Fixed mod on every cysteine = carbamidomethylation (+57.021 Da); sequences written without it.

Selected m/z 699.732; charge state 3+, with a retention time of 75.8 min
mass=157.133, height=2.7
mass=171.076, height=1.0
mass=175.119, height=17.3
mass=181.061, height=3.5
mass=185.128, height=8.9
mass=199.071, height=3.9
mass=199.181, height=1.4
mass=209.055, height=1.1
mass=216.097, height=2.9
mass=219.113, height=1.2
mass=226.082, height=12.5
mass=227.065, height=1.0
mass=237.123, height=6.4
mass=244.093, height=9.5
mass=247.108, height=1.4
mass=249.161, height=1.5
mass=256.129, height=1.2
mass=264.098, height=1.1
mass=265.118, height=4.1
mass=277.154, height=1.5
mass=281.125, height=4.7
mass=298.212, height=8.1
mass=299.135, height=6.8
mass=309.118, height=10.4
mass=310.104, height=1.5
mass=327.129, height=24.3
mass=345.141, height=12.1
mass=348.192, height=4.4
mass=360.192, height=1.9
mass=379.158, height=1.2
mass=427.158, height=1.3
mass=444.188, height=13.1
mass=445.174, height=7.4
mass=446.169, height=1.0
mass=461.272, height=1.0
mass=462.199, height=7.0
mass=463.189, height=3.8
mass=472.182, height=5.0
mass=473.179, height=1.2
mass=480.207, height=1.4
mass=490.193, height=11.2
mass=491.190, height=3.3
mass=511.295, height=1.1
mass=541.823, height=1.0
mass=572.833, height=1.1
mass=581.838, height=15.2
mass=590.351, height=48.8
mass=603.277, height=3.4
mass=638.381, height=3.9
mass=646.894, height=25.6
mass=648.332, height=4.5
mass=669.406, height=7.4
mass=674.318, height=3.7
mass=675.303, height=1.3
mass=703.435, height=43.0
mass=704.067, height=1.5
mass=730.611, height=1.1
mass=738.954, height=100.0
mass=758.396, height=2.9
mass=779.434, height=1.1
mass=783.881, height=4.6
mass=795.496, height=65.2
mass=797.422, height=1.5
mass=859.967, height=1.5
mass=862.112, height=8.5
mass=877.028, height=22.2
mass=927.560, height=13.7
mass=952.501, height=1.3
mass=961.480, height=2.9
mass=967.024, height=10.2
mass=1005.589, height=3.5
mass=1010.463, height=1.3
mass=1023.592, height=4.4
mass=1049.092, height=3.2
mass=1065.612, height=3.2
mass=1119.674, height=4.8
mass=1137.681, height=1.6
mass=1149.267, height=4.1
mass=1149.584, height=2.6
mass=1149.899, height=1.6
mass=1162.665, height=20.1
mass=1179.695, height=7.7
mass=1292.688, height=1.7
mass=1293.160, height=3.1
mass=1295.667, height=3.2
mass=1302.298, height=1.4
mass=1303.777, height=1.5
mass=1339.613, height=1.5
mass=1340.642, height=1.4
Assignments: y(1) +R 175.119; y(6) 669.406; y(10)++ 541.823; y(11) +P 1179.695; y(11)++ 590.351; y(12)++ +I 646.894; y(13)++ +L 703.435; y(14)++ +A 738.954; y(15)++ +L 795.496; y(16)++ +Y 877.028; y(17)++ +T 927.560; b(2) +EN 244.093; b(3) +T 345.141; y(10)-NH3 1065.612; y(11)-NH3 1162.665; y(11)-NH3++ 581.838; y(12)-NH3++ 638.381; b(2)-H2O 226.082; b(2)-NH3 227.065; b(3)-H2O 327.129; b(4)-H2O 490.193; b(5)-H2O 603.277; b(6)-H2O 674.318; b(6)-NH3 675.303; a(2) 216.097; p++ 1049.092; int. LA-CO 157.133; int. LA 185.128; int. TY-CO 237.123; int. TY-H2O 247.108; int. YL-CO 249.161; int. PGT 256.129; int. TY 265.118; int. YL 277.154; int. LAL 298.212; int. YLA 348.192; int. NTY 379.158; int. PGTVR 511.295
First choice: ENTYLALIPGTVRPGNILR
ID confidence: very strong, 99%
Theoretical neutral mass: 2096.1742 Da | Intensity explained: 76% | Bond coverage: 10 of 18 | Measured neutral mass: 2096.174 Da | Cleavage: one end was not made by the enzyme | Order taken from the database: E1-N2, G10-R13, P14-L18

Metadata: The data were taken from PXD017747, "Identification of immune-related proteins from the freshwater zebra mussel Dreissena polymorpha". Origin (species): Dreissena polymorpha. The peptides result from digestion with trypsin. Mass spectrometer: Q Exactive HF.